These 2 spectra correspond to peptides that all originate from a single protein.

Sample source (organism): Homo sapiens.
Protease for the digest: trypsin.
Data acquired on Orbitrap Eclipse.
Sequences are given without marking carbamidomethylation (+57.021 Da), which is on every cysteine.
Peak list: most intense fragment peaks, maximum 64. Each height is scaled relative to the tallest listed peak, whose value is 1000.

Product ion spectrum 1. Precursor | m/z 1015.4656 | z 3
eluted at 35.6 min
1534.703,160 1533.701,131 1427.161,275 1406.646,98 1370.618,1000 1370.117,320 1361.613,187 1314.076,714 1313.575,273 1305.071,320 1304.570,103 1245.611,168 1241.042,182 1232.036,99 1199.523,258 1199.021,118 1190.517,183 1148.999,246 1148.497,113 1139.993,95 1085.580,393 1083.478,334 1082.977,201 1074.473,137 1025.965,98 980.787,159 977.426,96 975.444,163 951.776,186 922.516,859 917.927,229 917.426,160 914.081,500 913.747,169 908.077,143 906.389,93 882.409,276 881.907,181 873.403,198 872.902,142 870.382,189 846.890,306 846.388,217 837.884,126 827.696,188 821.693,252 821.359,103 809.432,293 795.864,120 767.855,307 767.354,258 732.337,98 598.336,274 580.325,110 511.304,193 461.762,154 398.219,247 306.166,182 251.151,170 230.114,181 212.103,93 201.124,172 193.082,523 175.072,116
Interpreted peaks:
1370.62: b25(2+) iso1
922.52: b8
1314.08: b24(2+) iso1
193.08: y2
1085.58: b9
1083.48: b20(2+) iso1
1305.07: b24-NH3(2+)
1370.12: b25(2+)
767.86: b13(2+) iso1
846.89: b15(2+) iso1
809.43: b7
882.41: b16(2+) iso1
598.34: b5
1313.58: b24(2+)
767.35: b13(2+)
1199.52: b22(2+) iso1
398.22: b3
1149.00: b21(2+) iso1
917.93: b17(2+) iso1
846.39: b15(2+)
1082.98: b20(2+)
873.40: b16-H2O(2+) iso1
511.30: b4
1361.61: b25-NH3(2+)
1190.52: b22-NH3(2+)
306.17: y3
1241.04: b23-NH3(2+)
230.11: int(TQ)
881.91: b16(2+)
201.12: int(IS)
251.15: b2
1245.61: b10
1534.70: b13 iso1
917.43: b17(2+)
461.76: b8(2+)
872.90: b16-H2O(2+)
1074.47: b20-NH3(2+)
1533.70: b13
795.86: b14(2+)
1199.02: b22(2+)
175.07: y2-H2O
1148.50: b21(2+)
580.33: b5-H2O
1304.57: b24-H2O(2+)
1139.99: b21-NH3(2+)
212.10: int(PN)
Potential peptides: {"IHFISPNIYCCGAGTAADTDMTTQLISS": "99%"}

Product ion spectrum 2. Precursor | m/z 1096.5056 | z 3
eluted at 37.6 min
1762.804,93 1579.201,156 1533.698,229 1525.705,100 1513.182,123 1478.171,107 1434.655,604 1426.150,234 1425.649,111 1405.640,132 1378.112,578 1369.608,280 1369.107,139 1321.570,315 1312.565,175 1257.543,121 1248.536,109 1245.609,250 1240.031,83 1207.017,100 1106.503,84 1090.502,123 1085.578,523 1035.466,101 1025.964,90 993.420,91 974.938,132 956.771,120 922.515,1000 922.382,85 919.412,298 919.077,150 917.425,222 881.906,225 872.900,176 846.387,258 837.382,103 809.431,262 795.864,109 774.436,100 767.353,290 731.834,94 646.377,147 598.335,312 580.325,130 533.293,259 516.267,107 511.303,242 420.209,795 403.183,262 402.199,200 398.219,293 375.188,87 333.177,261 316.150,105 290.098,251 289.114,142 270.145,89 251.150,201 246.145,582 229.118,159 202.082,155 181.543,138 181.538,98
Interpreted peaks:
922.52: b8
420.21: y4
1434.66: b26(2+)
246.15: y2
1378.11: b25(2+)
1085.58: b9
1321.57: b24(2+)
598.34: b5
398.22: b3
767.35: b13(2+)
1369.61: b25-NH3(2+)
403.18: y4-NH3
809.43: b7
333.18: y3
533.29: y5
846.39: b15(2+)
1245.61: b10
511.30: b4
1426.15: b26-NH3(2+)
1533.70: b13
881.91: b16(2+)
917.43: b17(2+)
251.15: b2
402.20: y4-H2O
872.90: b16-H2O(2+)
1312.57: b24-H2O(2+)
229.12: y2-NH3
1579.20: y29-NH3(2+)
202.08: int(SN)
646.38: y6
289.11: int(SSN)
1369.11: b25-H2O(2+)
974.94: b18(2+)
1405.64: b11
580.33: b5-H2O
1513.18: b28-NH3(2+)
1090.50: p-H2O(3+)
1257.54: b23(2+)
1425.65: b26-H2O(2+)
1248.54: b23-H2O(2+)
795.86: b14(2+)
516.27: y5-NH3
1478.17: b27(2+)
316.15: y3-NH3
837.38: b15-H2O(2+)
1207.02: b22(2+)
1525.71: y14
774.44: y7
731.83: b12(2+)
1762.80: b16
Potential peptides: {"IHFISPNIYCCGAGTAADTDM(+15.99)TTQLISSNL": "99%"}

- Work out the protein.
  Proteasome subunit beta type-7 (PSMB7, Q99436).

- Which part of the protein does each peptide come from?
  IHFISPNIYCCGAGTAADTDMTTQLISS (77-104), IHFISPNIYCCGAGTAADTDMTTQLISSNL (77-106).

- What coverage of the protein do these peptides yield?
  Coverage 11% (30/277 residues).